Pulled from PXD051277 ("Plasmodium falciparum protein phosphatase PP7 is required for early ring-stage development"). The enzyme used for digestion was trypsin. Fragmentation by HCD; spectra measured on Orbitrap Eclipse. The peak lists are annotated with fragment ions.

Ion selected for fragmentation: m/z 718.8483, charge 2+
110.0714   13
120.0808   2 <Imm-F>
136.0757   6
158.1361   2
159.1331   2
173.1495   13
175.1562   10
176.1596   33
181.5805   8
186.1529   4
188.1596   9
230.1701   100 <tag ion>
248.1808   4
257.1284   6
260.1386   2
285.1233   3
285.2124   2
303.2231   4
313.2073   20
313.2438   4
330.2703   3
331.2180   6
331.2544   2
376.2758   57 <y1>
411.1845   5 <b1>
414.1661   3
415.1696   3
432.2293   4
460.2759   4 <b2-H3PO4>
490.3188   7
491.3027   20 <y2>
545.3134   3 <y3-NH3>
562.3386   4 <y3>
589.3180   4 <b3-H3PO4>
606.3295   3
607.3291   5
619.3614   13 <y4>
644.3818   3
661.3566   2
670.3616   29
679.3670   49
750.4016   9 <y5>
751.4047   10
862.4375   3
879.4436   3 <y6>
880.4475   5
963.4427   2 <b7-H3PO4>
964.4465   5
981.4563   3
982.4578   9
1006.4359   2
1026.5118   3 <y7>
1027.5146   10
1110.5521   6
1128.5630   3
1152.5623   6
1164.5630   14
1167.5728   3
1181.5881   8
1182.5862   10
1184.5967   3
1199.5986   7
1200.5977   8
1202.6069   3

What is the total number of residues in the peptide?
Peptide length = 8 residues.

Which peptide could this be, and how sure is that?
[TMT6plex]-T[Phospho]FEMGADK[TMT6plex]
Probability: 99%

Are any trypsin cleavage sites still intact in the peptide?
None present.

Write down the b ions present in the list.
b1.

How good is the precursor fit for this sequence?
Theory gives m/z 718.8485; the error is then -0.3 ppm.